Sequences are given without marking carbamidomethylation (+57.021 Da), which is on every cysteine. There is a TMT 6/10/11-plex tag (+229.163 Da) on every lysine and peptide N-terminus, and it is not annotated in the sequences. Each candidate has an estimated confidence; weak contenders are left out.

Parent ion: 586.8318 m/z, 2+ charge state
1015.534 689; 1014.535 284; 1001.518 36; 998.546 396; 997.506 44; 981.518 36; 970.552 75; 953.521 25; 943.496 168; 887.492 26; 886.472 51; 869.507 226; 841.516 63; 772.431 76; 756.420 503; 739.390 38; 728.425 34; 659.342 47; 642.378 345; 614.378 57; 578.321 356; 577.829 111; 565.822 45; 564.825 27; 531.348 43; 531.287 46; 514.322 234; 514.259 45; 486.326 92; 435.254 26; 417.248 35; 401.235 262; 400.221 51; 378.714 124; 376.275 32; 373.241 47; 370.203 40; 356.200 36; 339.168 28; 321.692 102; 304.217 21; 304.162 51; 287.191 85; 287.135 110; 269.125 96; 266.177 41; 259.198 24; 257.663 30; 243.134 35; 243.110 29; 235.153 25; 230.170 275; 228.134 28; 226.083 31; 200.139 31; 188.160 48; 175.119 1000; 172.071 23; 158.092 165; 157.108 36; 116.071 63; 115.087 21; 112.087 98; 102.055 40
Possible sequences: {"GNLQNLER": 0.99}
Mods: only the fixed ones
Monoisotopic mass: 1171.6512 Da
Intensity explained: 70%
Protein: V-type proton ATPase subunit C 1 (Atp6v1c1, Q9Z1G3)
Measured neutral mass: 1171.649 Da
Marked peaks:
  102.055 Imm-E
  112.087 Imm-R-NH3
  157.108 y1-H2O
  158.092 y1-NH3
  175.119 y1
  200.139 int NL-CO
  228.134 int NL
  230.170 whole tag
  243.110 int QN
  243.134 int LE
  259.198 a1
  287.135 y2-NH3
  287.191 b1
  304.162 y2
  373.241 a2
  400.221 y3-NH3
  401.235 b2
  417.248 y3
  486.326 a3
  514.259 y4-NH3
  514.322 b3
  531.287 y4
  577.829 precursor-H2O++
  578.321 precursor-NH3++
  614.378 a4
  642.378 b4
  659.342 y5
  728.425 a5
  739.390 b5-NH3
  756.420 b5
  772.431 y6
  869.507 b6
  886.472 y7
  970.552 a7
  981.518 b7-NH3
  998.546 b7

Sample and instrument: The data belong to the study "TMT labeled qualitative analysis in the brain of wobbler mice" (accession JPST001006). Taxon: Mus musculus. Recorded for this sample: material: brain; tmt mix: wobbler and wild type; fraction: 5. Proteins were cut into peptides with trypsin. Run on Q Exactive.